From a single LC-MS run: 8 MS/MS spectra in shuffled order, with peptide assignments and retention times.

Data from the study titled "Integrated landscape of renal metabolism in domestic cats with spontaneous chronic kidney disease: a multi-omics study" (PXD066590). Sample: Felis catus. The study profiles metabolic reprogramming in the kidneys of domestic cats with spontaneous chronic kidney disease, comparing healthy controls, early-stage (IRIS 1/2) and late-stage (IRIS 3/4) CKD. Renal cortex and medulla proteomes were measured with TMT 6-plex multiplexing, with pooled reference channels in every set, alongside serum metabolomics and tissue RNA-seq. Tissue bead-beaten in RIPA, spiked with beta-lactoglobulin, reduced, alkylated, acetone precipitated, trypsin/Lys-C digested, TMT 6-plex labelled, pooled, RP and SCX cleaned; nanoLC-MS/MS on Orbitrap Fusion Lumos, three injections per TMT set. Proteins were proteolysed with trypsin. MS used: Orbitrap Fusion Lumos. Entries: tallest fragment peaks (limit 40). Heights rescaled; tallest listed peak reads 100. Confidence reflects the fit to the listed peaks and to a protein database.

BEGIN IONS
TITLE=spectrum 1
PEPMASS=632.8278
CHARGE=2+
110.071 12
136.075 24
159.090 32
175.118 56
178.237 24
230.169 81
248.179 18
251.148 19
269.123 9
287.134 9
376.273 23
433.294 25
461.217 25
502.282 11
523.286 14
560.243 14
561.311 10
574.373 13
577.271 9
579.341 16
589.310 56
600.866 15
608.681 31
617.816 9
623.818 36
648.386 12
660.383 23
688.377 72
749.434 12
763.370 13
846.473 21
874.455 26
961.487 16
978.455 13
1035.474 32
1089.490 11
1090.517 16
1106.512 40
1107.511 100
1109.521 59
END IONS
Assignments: 175.118 (y1 +R), 577.271 (y4 +WSE), 763.370 (y6 +SV), 461.217 (y8²⁺ +SA), 978.455 (y9 +G), 502.282 (b4), 589.310 (b5 +S), 688.377 (b6 +V), 874.455 (b7 +W), 961.487 (b8 +S), 1090.517 (b9 +E), 287.134 (y2-NH3), 560.243 (y4-NH3), 561.311 (a5), 660.383 (a6), 623.818 (parent-H2O²⁺), 159.090 (W immonium), 230.169 (cleaved tag)
Proposed peptides:
1) (+229.16)-GGSASVWSER (0.99)
RT (min): 31.0

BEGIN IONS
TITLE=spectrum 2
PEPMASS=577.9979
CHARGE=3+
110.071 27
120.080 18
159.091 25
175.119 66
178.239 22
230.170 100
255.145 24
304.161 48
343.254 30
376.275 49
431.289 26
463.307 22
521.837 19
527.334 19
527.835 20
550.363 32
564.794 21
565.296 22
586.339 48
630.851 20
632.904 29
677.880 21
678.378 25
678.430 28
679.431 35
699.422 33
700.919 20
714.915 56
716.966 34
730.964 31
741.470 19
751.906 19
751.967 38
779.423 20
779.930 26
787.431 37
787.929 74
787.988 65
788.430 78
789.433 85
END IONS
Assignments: 175.119 (y1 +R), 304.161 (y2 +E), 630.851 (y8²⁺), 343.254 (b1 +(+229.16)-L), 586.339 (b3 +EN), 699.422 (b4 +L), 714.915 (b8²⁺), 159.091 (W immonium), 230.170 (cleaved tag)
Proposed peptides:
1) (+229.16)-LENLWGK(+229.16)EER (0.99)
RT (min): 87.9

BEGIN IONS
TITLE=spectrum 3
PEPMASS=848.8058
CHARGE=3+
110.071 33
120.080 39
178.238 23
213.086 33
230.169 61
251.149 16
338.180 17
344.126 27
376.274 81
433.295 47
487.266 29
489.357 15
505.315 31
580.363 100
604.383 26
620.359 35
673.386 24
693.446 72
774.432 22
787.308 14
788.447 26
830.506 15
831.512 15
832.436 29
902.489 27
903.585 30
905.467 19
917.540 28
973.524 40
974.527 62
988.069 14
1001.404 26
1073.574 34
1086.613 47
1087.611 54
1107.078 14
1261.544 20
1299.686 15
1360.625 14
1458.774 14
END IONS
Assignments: 376.274 (y1 +K(+229.16)), 433.295 (y2 +G), 580.363 (y3 +F), 693.446 (y4 +L), 830.506 (y5 +H), 917.540 (y6 +S), 673.386 (b4), 774.432 (b5 +T), 902.489 (b6 +Q), 973.524 (b7 +A), 1086.613 (b8 +L), 213.086 (int(PD)), 251.149 (int(HL)), 338.180 (int(SHL)), 344.126 (int(PDM)), 110.071 (H immonium), 120.080 (F immonium), 230.169 (cleaved tag), 831.512 (y5 isotope), 1087.611 (b8 isotope)
Proposed peptides:
1) (+229.16)-ISGWTQALPDMVVSHLFGK(+229.16) (0.99)
RT (min): 156.9

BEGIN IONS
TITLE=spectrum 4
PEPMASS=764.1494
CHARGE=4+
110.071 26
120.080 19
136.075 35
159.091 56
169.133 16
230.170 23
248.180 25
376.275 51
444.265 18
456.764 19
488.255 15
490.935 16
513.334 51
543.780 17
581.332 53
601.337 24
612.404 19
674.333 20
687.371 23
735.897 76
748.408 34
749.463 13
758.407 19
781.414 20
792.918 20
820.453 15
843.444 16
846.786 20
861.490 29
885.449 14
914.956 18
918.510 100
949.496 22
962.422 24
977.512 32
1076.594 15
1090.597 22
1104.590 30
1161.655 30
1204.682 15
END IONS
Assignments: 376.275 (y1 +K(+229.16)), 513.334 (y2 +H), 612.404 (y3 +V), 749.463 (y4 +H), 1161.655 (y8), 581.332 (y8²⁺), 687.371 (y10²⁺ +PD), 735.897 (y11²⁺ +P), 490.935 (y11³⁺), 792.918 (y13²⁺ +GG), 843.444 (y14²⁺ +T), 601.337 (b3 +(+229.16)-ELE), 748.408 (b4 +F), 861.490 (b5 +L), 918.510 (b6 +G), 1104.590 (b7 +W), 885.449 (y15-NH3²⁺), 1076.594 (a7), 110.071 (H immonium), 120.080 (F immonium), 136.075 (Y immonium), 159.091 (W immonium), 230.170 (cleaved tag)
Proposed peptides:
1) (+229.16)-ELEFLGWYTTGGPPDPSDIHVHK(+229.16) (0.98)
RT (min): 139.3

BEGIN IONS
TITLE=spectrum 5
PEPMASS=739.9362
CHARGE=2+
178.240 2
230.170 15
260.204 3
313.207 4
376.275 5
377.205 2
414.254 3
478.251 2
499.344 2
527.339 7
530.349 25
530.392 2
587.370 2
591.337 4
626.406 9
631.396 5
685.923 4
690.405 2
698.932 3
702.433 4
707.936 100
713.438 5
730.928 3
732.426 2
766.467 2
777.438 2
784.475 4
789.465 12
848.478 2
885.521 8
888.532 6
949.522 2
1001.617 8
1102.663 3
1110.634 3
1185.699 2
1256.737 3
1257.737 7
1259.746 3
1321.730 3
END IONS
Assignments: 376.275 (y1 +K(+229.16)), 530.349 (y3 +PG), 631.396 (y4 +T), 702.433 (y5 +A), 789.465 (y6 +S), 888.532 (y7 +V), 1001.617 (y8 +L), 1102.663 (y9 +T), 377.205 (b1 +(+229.16)-M(+15.99)), 478.251 (b2 +T), 591.337 (b3 +L), 690.405 (b4 +V), 777.438 (b5 +S), 848.478 (b6 +A), 949.522 (b7 +T), 414.254 (b2-CH4SO), 527.339 (b3-CH4SO), 626.406 (b4-CH4SO), 713.438 (b5-CH4SO), 784.475 (b6-CH4SO), 885.521 (b7-CH4SO), 707.936 (parent-CH4SO²⁺), 730.928 (parent-H2O²⁺), 230.170 (cleaved tag)
Proposed peptides:
1) (+229.16)-M(+15.99)TLVSATPGK(+229.16) (0.99)
RT (min): 51.4

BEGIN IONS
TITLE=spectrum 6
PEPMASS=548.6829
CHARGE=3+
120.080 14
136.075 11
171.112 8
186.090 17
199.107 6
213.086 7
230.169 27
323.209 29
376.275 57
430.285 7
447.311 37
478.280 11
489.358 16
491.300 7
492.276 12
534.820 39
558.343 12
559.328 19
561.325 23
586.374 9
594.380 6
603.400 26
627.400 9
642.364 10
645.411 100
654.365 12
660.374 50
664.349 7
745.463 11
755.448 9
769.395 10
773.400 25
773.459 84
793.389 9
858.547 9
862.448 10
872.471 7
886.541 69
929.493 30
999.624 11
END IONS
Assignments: 376.275 (y1 +K(+229.16)), 447.311 (y2 +A), 645.411 (y4 +PT), 323.209 (y4²⁺), 559.328 (b3 +(+229.16)-TLD), 660.374 (b4 +T), 773.459 (b5 +L), 886.541 (b6 +L), 999.624 (b7 +L), 430.285 (y2-NH3), 627.400 (y4-H2O), 642.364 (b4-H2O), 755.448 (b5-H2O), 745.463 (a5), 858.547 (a6), 171.112 (int(PT-CO)), 199.107 (int(PT)), 230.169 (cleaved tag)
Proposed peptides:
1) (+229.16)-TLDTLLLPTAK(+229.16) (0.99)
RT (min): 138.1

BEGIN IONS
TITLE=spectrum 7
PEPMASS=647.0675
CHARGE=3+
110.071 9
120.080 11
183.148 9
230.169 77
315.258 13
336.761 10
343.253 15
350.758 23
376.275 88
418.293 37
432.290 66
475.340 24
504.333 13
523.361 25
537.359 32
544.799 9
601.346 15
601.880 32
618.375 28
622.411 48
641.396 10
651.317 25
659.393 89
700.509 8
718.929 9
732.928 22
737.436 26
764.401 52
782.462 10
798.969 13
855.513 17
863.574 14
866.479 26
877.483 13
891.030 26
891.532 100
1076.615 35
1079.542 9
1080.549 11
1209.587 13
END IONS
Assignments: 376.275 (y1 +K(+229.16)), 475.340 (y2 +V), 622.411 (y3 +F), 737.436 (y4 +D), 866.479 (y5 +E), 1076.615 (y7 +PL), 798.969 (y9²⁺ +K(+229.16)Y), 343.253 (b1 +(+229.16)-L), 700.509 (b2 +K(+229.16)), 350.758 (b2²⁺), 863.574 (b3 +Y), 432.290 (b3²⁺), 537.359 (b5²⁺ +PL), 601.880 (b6²⁺ +E), 659.393 (b7²⁺ +D), 732.928 (b8²⁺ +F), 782.462 (b9²⁺ +V), 315.258 (a1), 641.396 (parent-NH3³⁺), 618.375 (int(K(+229.16)YP)), 120.080 (F immonium), 230.169 (cleaved tag)
Proposed peptides:
1) (+229.16)-LK(+229.16)YPLEDFVK(+229.16) (0.99)
RT (min): 123.8

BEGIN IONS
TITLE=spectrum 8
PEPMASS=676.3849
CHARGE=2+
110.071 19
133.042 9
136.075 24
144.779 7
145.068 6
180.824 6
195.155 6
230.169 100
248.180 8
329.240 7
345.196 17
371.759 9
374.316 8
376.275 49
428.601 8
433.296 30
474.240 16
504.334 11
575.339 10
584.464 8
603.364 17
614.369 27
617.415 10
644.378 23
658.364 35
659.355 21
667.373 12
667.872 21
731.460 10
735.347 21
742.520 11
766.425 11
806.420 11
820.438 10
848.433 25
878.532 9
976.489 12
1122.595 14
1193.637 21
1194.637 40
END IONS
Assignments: 376.275 (y1 +K(+229.16)), 504.334 (y2 +Q), 617.415 (y3 +L), 731.460 (y4 +N), 878.532 (y5 +F), 345.196 (b1 +(+229.16)-D), 474.240 (b2 +E), 735.347 (b4 +FN), 848.433 (b5 +L), 976.489 (b6 +Q), 820.438 (a5), 667.373 (parent-H2O²⁺), 667.872 (parent-NH3²⁺), 230.169 (cleaved tag)
Proposed peptides:
1) (+229.16)-DEFNLQK(+229.16) (0.99)
RT (min): 69.2